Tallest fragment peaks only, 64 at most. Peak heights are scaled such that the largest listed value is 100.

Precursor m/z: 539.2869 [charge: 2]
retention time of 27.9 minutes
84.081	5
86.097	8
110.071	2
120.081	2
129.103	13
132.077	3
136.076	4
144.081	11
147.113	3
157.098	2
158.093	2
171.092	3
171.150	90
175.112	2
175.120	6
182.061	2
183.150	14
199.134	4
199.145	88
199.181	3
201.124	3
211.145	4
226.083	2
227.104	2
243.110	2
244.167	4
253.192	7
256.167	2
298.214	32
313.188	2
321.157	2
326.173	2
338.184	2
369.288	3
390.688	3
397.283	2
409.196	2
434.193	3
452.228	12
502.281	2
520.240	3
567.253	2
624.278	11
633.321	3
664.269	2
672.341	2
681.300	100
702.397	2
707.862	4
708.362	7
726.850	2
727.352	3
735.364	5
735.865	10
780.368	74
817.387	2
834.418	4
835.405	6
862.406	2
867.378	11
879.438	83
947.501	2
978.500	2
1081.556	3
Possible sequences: {"VVVVGGDNYR": "99%"}
Mods: none | Molecular formula: C47H76N14O15 | Theoretical neutral mass: 1076.5615 Da | Mass error: -2.0 ppm | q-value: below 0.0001 | Protein match: Phosphoribosylformylglycinamidine synthase (purL, A0A2G8IAN7) | Location: 392-401 | Precursor neutral mass: 1076.559 Da | Residues the ladder does not order: none
Annotated peaks:
129.103 VG-CO internal
136.076 Imm-Y
157.098 VG internal
158.093 y1-NH3
171.150 a2
175.120 y1
199.145 b2
256.167 VVG internal
298.214 b3
313.188 VVGG internal
321.157 y2-NH3
338.184 y2
369.288 a4
390.688 y7++
397.283 b4
452.228 y3
567.253 y4
624.278 y5
664.269 y6-NH3
681.300 y6
780.368 y7
862.406 y8-NH3
879.438 y8
978.500 y9

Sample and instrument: Sample origin: Prevotella intermedia ATCC 25611 = DSM 20706. Proteins were digested with trypsin. Instrument = Orbitrap Fusion Lumos.